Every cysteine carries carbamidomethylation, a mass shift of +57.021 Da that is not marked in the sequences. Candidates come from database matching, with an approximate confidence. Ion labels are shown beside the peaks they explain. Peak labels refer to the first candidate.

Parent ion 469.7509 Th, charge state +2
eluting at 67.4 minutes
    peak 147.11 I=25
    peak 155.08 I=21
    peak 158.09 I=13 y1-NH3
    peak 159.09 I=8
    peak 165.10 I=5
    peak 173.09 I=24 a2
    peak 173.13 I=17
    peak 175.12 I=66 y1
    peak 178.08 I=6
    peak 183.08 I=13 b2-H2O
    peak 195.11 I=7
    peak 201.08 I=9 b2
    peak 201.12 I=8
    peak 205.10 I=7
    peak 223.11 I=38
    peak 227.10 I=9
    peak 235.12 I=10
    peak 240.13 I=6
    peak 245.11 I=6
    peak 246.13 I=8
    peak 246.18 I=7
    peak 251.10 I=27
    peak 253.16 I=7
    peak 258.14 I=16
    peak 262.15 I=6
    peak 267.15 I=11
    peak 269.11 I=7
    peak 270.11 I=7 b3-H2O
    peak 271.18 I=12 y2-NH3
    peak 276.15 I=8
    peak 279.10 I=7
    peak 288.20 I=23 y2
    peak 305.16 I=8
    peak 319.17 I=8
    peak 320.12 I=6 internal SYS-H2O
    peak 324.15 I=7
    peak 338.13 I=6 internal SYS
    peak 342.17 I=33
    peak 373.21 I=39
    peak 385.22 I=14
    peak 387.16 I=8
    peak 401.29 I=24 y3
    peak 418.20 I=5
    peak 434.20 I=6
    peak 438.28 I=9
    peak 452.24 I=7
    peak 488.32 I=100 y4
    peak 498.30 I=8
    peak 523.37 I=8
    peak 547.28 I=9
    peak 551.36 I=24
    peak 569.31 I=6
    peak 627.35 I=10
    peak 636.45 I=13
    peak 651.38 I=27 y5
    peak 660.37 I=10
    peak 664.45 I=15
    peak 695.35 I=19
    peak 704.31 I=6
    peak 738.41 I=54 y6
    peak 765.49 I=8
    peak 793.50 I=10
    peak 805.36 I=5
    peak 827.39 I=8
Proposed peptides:
* EASYSLIR	0.99
Precursor mass error: +0.4 ppm | Bonds covered: 6 of 7 | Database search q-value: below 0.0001 | Protein: Heterochromatin protein 1-binding protein 3 (HP1BP3, Q5SSJ5) | Position in protein: 275-282 | Observed mass: 937.487 Da | Order taken from the database: E1-A2

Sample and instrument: The sample was taken from Homo sapiens. The sample: material: primary meningeal cells; extract: tryptic digest, total proteome. Peptides were produced with trypsin as the protease. For these measurements the instrument was Q Exactive HF.